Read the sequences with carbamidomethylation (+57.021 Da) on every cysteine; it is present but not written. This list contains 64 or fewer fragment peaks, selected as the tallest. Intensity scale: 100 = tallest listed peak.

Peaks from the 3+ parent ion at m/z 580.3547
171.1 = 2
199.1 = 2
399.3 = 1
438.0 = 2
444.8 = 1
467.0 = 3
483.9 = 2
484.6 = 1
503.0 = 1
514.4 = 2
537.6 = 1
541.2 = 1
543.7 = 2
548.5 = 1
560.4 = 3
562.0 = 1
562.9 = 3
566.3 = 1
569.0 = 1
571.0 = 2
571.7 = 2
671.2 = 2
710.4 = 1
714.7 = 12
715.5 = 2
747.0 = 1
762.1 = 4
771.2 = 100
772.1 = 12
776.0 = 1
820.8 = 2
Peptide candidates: {"VVLSSTGALALQQVPKK": "strong"}
Mods: none | Formula: C78H139N21O23 | Theoretical neutral mass: 1738.0353 Da | Protein match: Dihydrolipoyl dehydrogenase (Q04933) | Residues: 169-185 | Taxon: Trypanosoma brucei | Neutral mass: 1738.042 Da | Stretches of unproven order: S5-K17
Interpreted peaks: 514.4 y15³⁺; 671.2 y13²⁺; 714.7 y14²⁺; 762.1 y15-H2O²⁺; 771.2 y15²⁺

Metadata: Material from Trypanosoma brucei was analysed. The proteins underwent trypsin digestion. Acquisition details: instrument LTQ Orbitrap, fragmentation CID. Expect fragment mass errors of up to 0.5 m/z.